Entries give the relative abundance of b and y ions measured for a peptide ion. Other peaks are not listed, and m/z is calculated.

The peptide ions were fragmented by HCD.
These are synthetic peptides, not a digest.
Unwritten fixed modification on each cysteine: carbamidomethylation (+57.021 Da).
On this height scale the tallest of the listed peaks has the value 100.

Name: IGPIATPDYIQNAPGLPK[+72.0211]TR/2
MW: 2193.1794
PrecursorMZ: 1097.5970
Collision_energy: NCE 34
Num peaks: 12
175.12 38 y1
268.17 20 b3
573.34 40 y4
840.49 74 y7
911.53 23 y8
1025.57 10 y9
1153.63 29 y10
1266.72 12 y11
1429.78 20 y12
1641.86 100 y14
1742.91 23 y15
1813.94 15 y16

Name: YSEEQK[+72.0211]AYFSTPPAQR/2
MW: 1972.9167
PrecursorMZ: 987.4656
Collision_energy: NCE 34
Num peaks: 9
175.12 36 y1
303.18 7 y2
568.32 100 y5
669.37 16 y6
756.40 30 y7
903.47 53 y8
1066.53 45 y9
1137.57 53 y10
1337.68 10 y11

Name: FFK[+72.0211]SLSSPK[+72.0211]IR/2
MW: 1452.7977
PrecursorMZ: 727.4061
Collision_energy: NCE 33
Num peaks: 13
175.12 15 y1
288.20 2 y2
295.14 2 b2
348.19 21 b5++
435.22 5 b7++
480.28 11 y8++
495.26 3 b3
640.35 10 b10++
672.40 22 y5
695.38 2 b5
759.44 100 y6
959.55 78 y8
1306.74 6 y10

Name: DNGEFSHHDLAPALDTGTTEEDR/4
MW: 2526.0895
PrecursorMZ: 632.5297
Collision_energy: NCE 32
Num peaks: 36
175.12 71 y1
230.08 60 b2
287.10 18 b3
290.15 48 y2
325.14 17 y5++
375.67 7 y6++
394.15 2 b7++
416.14 13 b4
419.19 62 y3
454.70 2 y8++
502.23 1 b14+++
512.21 3 y9++
520.20 21 b9++
548.23 74 y4
563.21 2 b5
576.74 26 b10++
612.26 88 b11++
649.28 83 y5
660.78 15 b12++
696.30 100 b13++
750.33 54 y6
752.84 28 b14++
807.35 54 y7
810.36 26 b15++
860.88 3 b16++
889.39 6 b17++
908.40 16 y8
924.36 1 b8
939.43 1 y17++
939.92 2 b18++
990.44 1 b19++
1023.42 12 y9
1039.39 4 b9
1056.49 1 y19++
1152.47 20 b10
1223.51 54 b11